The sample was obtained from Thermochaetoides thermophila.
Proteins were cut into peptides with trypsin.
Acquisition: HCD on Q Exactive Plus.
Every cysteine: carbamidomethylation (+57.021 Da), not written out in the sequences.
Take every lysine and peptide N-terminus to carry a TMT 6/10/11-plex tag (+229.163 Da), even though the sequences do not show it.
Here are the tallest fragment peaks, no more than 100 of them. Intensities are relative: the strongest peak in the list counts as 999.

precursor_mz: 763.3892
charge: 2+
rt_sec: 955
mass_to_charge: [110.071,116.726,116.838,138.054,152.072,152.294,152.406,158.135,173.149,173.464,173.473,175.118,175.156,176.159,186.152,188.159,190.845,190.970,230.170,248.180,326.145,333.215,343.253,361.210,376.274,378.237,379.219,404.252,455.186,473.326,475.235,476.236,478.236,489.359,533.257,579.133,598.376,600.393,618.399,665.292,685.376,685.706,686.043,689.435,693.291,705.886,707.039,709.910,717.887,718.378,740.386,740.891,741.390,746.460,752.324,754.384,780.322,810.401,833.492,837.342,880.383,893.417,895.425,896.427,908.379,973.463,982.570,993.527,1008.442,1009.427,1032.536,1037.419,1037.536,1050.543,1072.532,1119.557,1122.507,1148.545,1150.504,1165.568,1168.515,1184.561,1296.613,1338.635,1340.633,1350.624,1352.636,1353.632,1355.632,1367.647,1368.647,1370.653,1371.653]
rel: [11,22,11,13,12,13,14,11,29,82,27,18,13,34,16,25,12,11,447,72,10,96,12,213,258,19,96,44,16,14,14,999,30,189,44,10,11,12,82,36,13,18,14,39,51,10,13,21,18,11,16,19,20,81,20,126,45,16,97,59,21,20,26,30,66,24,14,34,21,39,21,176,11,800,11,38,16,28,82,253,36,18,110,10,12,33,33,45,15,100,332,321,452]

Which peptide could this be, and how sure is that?
MN(+0.98)GCSGAELK (prob. 0.99)

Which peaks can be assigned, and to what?
376.274 = y1 +K | 489.359 = y2 +L | 618.399 = y3 +E | 689.435 = y4 +A | 746.460 = y5 +G | 833.492 = y6 +S | 993.527 = y7 +C | 1050.543 = y8 +G | 1165.568 = y9 +N(+0.98) | 361.210 = b1 +M | 476.236 = b2 +N(+0.98) | 533.257 = b3 +G | 693.291 = b4 +C | 780.322 = b5 +S | 837.342 = b6 +G | 908.379 = b7 +A | 1037.419 = b8 +E | 1150.504 = b9 +L | 600.393 = y3-H2O | 1032.536 = y8-H2O | 1148.545 = y9-NH3 | 333.215 = a1 | 665.292 = a4 | 752.324 = a5 | 880.383 = a7 | 1009.427 = a8 | 1122.507 = a9 | 754.384 = precursor-H2O++ | 230.170 = cleaved tag